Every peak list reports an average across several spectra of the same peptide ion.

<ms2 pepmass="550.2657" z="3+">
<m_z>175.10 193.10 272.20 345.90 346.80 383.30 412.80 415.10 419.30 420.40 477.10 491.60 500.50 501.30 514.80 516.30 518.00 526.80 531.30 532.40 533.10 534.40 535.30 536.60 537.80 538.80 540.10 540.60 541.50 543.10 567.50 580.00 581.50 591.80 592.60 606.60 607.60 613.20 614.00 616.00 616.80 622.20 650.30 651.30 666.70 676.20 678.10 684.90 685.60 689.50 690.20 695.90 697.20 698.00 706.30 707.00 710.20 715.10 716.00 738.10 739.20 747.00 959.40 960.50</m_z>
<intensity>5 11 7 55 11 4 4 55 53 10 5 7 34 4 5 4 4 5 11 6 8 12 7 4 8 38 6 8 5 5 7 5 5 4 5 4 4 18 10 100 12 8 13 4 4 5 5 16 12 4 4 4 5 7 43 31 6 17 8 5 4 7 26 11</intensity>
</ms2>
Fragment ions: 175.10 -> y1, 272.20 -> y2, 419.30 -> y3, 534.40 -> y4, 345.90 -> y5++, 500.50 -> y8++, 415.10 -> y10+++, 715.10 -> y12++, 531.30 -> y13+++, 650.30 -> b6, 959.40 -> b9, 616.00 -> b11++, 689.50 -> b12++, 738.10 -> b13++, 516.30 -> y4-H2O, 193.10 -> a2, 420.40 -> y3 M+1, 651.30 -> b6 M+1, 960.50 -> b9 M+1
Peptide: GYGESRPPDRDFPR - 0.99
Modified residues: none
Molecular formula: C71H105N23O23
Explained intensity: 53%
Bond coverage: 9 of 13

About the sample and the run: Source organism: Rattus norvegicus. Ions fragmented via CID. Expect fragment mass errors of up to 0.5 m/z.